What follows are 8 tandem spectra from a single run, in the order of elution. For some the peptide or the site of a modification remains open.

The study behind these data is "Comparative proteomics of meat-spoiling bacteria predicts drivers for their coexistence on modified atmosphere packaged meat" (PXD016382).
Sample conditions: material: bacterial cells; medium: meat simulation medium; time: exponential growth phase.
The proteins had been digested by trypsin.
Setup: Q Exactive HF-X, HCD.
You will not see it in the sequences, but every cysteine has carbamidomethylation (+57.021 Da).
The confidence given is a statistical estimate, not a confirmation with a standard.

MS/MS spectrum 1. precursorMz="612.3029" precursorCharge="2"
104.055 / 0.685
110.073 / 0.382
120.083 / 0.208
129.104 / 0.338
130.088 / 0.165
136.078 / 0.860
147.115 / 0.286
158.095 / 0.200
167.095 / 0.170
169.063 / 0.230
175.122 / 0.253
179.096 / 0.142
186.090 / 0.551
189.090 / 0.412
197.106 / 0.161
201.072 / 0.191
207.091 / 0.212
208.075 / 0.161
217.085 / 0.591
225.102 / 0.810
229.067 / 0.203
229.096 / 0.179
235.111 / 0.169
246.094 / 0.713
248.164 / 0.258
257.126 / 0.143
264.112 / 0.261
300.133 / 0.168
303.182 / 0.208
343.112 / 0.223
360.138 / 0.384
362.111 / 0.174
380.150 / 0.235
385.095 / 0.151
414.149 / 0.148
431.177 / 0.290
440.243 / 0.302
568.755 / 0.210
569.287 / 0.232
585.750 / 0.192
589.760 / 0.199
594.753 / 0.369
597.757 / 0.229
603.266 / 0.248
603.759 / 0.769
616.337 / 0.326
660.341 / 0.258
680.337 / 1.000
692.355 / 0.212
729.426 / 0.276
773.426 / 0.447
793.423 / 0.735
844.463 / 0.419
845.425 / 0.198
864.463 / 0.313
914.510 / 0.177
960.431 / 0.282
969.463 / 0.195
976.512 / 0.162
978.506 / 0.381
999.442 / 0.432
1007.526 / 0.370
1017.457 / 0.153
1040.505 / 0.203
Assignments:
147.115 y1+ +K
248.164 y2+ +T
680.337 y6+
793.423 y7+ +L
864.463 y8+ +A
978.506 y9+ +N
246.094 b2+ +MN
360.138 b3+ +N
431.177 b4+ +A
129.104 y1-H2O+
130.088 y1-NH3+
616.337 y6-CH4SO+
729.426 y7-CH4SO+
914.510 y9-CH4SO+
229.067 b2-NH3+
343.112 b3-NH3+
414.149 b4-NH3+
300.133 internal-NNA
104.055 imm(M)
Hits:
  MNNALGM[Oxidation]VETK (firm)
Error: +18.5 ppm | Matched intensity: 35% | Backbone bonds with an ion: 6 of 10

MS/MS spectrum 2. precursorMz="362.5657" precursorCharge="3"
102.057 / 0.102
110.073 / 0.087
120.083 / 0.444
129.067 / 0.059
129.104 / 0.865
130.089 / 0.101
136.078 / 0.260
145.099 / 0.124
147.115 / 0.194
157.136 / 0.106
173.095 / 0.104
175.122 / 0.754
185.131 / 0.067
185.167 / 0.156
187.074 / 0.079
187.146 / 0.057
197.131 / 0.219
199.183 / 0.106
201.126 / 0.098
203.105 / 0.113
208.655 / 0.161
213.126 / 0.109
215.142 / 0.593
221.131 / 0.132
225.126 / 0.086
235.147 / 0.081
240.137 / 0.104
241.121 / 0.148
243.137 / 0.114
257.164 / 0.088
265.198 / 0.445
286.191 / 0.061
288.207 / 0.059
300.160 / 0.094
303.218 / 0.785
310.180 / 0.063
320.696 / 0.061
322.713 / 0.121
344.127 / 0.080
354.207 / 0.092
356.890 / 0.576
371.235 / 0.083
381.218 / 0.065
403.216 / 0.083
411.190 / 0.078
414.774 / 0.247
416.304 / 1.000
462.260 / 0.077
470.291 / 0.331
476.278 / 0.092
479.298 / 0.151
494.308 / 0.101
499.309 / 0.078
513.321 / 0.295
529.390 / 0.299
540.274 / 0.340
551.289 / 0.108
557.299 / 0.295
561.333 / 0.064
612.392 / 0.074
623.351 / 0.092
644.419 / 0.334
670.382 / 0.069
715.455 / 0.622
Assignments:
175.122 y1+ +R
303.218 y2+ +K
416.304 y3+ +L
208.655 y3++
529.390 y4+ +I
265.198 y4++
644.419 y5+ +D
322.713 y5++
715.455 y6+ +A
414.774 y7++ +I
479.298 y8++ +E
371.235 b3+ +KEI
557.299 b5+ +AD
670.382 b6+ +I
286.191 y2-NH3+
470.291 y8-H2O++
240.137 b2-H2O+
241.121 b2-NH3+
354.207 b3-NH3+
213.126 b4-NH3++
540.274 b5-NH3+
356.890 p-NH3+++
157.136 internal-IA-CO
185.131 internal-IA
187.074 internal-AD
215.142 internal-EI-CO
225.126 internal-EI-H2O
243.137 internal-EI
300.160 internal-IAD
102.057 imm(E)
Hits:
  KEIADILKR (firm)
Error: +13.6 ppm | Matched intensity: 64% | Backbone bonds with an ion: 8 of 8

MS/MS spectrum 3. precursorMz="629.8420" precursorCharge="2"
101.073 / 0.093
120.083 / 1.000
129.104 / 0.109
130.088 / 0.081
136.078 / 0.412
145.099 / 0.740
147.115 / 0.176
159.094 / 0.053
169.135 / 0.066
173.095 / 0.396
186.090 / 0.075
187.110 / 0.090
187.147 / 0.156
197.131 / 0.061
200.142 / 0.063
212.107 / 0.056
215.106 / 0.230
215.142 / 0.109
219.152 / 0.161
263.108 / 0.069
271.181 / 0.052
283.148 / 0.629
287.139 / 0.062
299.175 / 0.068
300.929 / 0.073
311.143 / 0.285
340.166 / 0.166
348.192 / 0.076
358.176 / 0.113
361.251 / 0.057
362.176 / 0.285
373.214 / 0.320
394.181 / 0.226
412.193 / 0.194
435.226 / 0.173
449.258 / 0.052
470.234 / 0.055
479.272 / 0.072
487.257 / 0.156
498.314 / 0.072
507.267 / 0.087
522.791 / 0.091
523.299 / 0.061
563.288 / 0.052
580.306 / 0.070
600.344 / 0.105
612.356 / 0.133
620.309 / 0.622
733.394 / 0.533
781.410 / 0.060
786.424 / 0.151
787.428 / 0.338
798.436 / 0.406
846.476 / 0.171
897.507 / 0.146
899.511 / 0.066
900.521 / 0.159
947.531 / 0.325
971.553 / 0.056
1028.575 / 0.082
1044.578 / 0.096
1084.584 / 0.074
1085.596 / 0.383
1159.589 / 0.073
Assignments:
147.115 y1+ +K
361.251 y3+ +TI
498.314 y4+ +H
612.356 y5+ +N
798.436 y6+ +W
897.507 y7+ +V
449.258 y7++
1044.578 y8+ +F
522.791 y8++
580.306 y9++ +D
215.106 b2+ +VD
362.176 b3+ +F
129.104 y1-H2O+
130.088 y1-NH3+
781.410 y6-NH3+
187.110 a2+
120.083 imm(F)
159.094 imm(W)
Hits:
  VDFVWNHTIK (firm)
Error: +15.0 ppm | Matched intensity: 27% | Backbone bonds with an ion: 8 of 9
Apparently also in the isolation window: TAGGAIWLNPEK/2 at m/z 628.85, with b2+ 173.095, b4+ 287.139, b5+ 358.176, y3+ 373.214, y4+ 487.257, y5+ 600.344, y6+ 786.424, y7+ 899.511

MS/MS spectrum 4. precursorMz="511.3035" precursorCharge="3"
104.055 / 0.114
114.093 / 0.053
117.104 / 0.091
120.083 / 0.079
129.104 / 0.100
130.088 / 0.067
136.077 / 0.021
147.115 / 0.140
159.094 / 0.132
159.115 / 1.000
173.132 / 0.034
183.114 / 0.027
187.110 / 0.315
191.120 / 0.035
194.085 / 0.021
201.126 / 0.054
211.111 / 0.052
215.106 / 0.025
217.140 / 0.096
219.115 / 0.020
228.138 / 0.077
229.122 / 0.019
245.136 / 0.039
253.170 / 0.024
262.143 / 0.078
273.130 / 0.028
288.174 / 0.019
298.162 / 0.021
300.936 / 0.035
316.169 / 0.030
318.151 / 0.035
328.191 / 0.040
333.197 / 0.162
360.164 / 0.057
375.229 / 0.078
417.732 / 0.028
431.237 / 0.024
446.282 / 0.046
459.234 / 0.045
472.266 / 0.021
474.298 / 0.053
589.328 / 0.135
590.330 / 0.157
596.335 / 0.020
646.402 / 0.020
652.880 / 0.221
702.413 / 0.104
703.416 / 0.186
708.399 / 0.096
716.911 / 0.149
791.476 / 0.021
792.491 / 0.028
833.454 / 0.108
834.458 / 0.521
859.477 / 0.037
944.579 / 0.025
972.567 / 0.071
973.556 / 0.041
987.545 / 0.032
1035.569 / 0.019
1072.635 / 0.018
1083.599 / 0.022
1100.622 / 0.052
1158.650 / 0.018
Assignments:
147.115 y1+ +K
333.197 y2+ +W
446.282 y3+ +I
646.402 y5+ +SI
1035.569 y8+ +PYE
596.335 y9++ +R
652.880 y10++ +L
716.911 y11++ +Q
228.138 b2+ +VQ
129.104 y1-H2O+
130.088 y1-NH3+
316.169 y2-NH3+
708.399 y11-NH3++
211.111 b2-NH3+
136.077 imm(Y)
159.094 imm(W)
Hits:
  VQLRPYESIIWK (good)
Error: +21.4 ppm | Matched intensity: 24% | Backbone bonds with an ion: 8 of 11

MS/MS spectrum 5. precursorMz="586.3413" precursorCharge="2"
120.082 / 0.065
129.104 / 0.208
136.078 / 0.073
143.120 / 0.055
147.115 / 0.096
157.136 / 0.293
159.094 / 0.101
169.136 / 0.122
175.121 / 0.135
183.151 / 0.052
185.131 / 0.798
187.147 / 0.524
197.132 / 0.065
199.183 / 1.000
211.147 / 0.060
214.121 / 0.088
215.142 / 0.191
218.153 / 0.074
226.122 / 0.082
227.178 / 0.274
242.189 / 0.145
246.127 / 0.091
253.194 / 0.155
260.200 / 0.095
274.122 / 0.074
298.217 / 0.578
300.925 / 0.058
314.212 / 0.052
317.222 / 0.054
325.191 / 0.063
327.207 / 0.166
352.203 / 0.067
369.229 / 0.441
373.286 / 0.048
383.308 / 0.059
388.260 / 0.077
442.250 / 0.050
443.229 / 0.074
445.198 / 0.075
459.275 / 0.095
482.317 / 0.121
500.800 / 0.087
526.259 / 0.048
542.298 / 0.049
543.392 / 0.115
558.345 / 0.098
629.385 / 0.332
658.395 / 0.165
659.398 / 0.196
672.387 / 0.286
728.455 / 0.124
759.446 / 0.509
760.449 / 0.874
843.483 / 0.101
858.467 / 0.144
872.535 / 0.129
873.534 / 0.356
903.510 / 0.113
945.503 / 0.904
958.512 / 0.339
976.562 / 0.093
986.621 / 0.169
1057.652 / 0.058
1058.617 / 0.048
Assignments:
175.121 y1+ +R
459.275 y4+ +NGI
558.345 y5+ +V
672.387 y6+ +N
858.467 y7+ +W
945.503 y8+ +S
227.178 b2+ +LI
314.212 b3+ +S
442.250 y4-NH3+
199.183 a2+
159.094 imm(W)
Hits:
  LISWNVNGIR (good)
Error: +14.6 ppm | Matched intensity: 25% | Backbone bonds with an ion: 6 of 9
Apparently also in the isolation window: LALITAAQAVAK/2 at m/z 585.38, with y1+ 147.115, b2+ 185.131, y2+ 218.153, b3+ 298.217, y3+ 317.222, y4+ 388.260, y7+ 658.395, y8+ 759.446, y9+ 872.535

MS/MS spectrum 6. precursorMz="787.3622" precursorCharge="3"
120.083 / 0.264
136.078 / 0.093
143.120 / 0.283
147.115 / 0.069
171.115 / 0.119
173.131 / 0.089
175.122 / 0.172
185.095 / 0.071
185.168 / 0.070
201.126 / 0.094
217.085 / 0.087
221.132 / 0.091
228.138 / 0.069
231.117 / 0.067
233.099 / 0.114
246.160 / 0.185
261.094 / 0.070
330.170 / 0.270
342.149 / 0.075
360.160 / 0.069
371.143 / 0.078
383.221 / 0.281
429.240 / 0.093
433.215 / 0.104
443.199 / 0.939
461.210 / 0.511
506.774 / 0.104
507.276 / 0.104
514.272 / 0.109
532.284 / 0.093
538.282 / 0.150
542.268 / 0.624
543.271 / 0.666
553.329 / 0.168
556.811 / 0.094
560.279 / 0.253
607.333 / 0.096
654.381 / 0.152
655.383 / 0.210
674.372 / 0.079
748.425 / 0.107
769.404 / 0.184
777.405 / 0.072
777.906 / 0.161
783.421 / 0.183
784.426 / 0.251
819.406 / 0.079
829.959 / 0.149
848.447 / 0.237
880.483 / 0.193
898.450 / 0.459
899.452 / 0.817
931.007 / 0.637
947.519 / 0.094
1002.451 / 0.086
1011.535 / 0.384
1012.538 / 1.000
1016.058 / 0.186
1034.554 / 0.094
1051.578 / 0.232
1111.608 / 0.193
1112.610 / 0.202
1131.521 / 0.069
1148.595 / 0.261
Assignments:
175.122 y1+ +R
538.282 y4+ +PEH
1002.451 y16++
171.115 b2+ +GL
228.138 b3+ +G
143.120 a2+
Hits:
  GLGEMNAEQLWETTM[Oxidation]DPEHR (fair)
  GLGEM[Oxidation]NAEQLWETTMDPEHR (speculative)
These differ only in where the modification sits.

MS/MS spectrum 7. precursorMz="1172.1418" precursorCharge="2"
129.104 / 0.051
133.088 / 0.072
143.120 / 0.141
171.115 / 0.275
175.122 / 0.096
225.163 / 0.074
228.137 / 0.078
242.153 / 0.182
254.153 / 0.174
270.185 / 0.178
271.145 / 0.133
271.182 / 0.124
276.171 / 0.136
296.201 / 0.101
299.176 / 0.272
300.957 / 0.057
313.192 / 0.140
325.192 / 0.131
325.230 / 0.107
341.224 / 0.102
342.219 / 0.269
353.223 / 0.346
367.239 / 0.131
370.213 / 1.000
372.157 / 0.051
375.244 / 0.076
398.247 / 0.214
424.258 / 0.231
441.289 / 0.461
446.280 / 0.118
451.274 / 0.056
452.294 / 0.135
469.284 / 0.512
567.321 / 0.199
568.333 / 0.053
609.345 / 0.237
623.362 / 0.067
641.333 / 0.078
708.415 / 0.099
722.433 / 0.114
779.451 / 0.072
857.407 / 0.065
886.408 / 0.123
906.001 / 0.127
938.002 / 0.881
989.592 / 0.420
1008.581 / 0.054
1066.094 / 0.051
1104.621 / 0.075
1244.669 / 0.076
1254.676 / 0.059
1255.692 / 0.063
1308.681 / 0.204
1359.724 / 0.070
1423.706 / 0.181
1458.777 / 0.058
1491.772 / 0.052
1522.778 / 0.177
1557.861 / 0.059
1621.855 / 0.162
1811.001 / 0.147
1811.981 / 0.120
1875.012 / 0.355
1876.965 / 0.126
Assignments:
175.122 y1+ +R
276.171 y2+ +T
375.244 y3+ +V
446.280 y4+ +A
609.345 y5+ +Y
708.415 y6+ +V
779.451 y7+ +A
989.592 y9+ +PL
1104.621 y10+ +D
1308.681 y12+ +GM[Oxidation]
1423.706 y13+ +D
1522.778 y14+ +V
1621.855 y15+ +V
1875.012 y18+ +PGV
938.002 y18++
171.115 b2+ +AV
242.153 b3+ +A
313.192 b4+ +A
370.213 b5+ +G
469.284 b6+ +V
623.362 b8+ +PG
722.433 b9+ +V
1458.777 y14-CH4SO+
1811.001 y18-CH4SO+
906.001 y18-CH4SO++
451.274 b6-H2O+
143.120 a2+
342.219 a5+
441.289 a6+
228.137 internal-AGV
254.153 internal-GVP
299.176 internal-VAAG
325.192 internal-AGVP
353.223 internal-VPGV
452.294 internal-PGVVV
567.321 internal-PGVVVD
Hits:
  AVAAGVPGVVVDGM[Oxidation]DPLAVYAVTR (firm)
Error: +16.5 ppm | Matched intensity: 75% | Backbone bonds with an ion: 19 of 23

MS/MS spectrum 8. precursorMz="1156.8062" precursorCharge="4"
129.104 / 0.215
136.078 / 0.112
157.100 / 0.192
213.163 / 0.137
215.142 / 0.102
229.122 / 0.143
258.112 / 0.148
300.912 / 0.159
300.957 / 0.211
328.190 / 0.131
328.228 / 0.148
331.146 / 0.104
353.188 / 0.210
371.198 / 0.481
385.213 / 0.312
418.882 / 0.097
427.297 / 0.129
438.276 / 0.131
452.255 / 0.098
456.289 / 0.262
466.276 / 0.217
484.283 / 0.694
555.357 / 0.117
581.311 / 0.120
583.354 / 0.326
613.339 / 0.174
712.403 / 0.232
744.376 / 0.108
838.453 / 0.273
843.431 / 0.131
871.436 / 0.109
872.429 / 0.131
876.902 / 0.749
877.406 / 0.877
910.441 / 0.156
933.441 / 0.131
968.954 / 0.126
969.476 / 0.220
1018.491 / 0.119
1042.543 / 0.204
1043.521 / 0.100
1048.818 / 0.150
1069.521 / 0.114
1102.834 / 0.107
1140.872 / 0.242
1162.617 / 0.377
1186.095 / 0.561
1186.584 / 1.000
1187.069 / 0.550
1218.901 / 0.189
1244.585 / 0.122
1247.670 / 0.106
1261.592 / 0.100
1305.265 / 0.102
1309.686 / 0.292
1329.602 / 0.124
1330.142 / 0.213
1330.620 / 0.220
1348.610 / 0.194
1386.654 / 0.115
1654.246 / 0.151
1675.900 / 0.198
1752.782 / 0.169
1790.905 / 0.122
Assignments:
581.311 y4+
910.441 y7+ +AEE
1752.782 y14+
876.902 y14++
933.441 y15++ +I
968.954 y16++ +A
1018.491 y17++ +V
1186.095 y20++ +PHT
1329.602 y23++ +GDD
1102.834 y28+++
157.100 b2+ +GV
371.198 b4+ +VD
484.283 b5+ +L
583.354 b6+ +V
712.403 b7+ +E
843.431 b8+ +M
1042.543 b10+ +QA
1244.585 b22++
353.188 b4-H2O+
466.276 b5-H2O+
129.104 a2+
456.289 a5+
555.357 a6+
328.190 internal-VDL
331.146 internal-MQA
136.078 imm(Y)
877.406 y14++ isotope
Hits:
  GVVDLVEMQAYLYENELGDDPHTVAIPEDMQELAEEYRDK (good)
Error: +14.0 ppm | Matched intensity: 49% | Backbone bonds with an ion: 17 of 39